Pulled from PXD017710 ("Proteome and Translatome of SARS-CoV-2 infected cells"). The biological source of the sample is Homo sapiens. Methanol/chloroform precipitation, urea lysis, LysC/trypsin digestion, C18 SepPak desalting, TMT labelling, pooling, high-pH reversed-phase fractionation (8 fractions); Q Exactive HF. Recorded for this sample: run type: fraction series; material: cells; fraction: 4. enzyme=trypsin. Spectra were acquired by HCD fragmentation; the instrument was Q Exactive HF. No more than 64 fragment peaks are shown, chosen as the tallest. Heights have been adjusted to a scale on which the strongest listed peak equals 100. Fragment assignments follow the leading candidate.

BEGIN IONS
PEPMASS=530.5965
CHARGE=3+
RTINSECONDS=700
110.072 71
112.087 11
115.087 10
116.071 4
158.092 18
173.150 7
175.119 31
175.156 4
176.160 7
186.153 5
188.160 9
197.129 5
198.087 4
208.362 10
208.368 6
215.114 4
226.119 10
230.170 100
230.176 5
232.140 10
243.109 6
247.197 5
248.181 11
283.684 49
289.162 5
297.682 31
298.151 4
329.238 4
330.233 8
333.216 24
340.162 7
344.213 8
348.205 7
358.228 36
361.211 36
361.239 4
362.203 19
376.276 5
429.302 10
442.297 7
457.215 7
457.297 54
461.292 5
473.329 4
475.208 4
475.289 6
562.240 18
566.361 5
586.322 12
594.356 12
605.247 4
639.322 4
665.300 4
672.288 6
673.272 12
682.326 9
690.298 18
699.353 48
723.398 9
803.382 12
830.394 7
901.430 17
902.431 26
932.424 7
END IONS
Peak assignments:
m/z 175.119: y1
m/z 232.140: y2
m/z 358.228: b1
m/z 457.297: b2
m/z 594.356: b3
m/z 297.682: b3 2+
m/z 723.398: b4
m/z 362.203: b4 2+
m/z 158.092: y1-NH3
m/z 215.114: y2-NH3
m/z 475.208: y4-CH4SO
m/z 562.240: y5-CH4SO
m/z 690.298: y6-CH4SO
m/z 803.382: y7-CH4SO
m/z 932.424: y8-CH4SO
m/z 330.233: a1
m/z 429.302: a2
m/z 566.361: a3
m/z 110.072: immonium H
m/z 112.087: immonium R-NH3
m/z 230.170: tag ion
Call: (tmt)-QVHEIQSC(cam)M(ox)GR
Posterior probability: 99%
Precursor error: +1.5 ppm
Backbone bonds with an ion: 6 of 10
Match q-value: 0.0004
Organism: Homo sapiens
Neutral mass: 1588.768 Da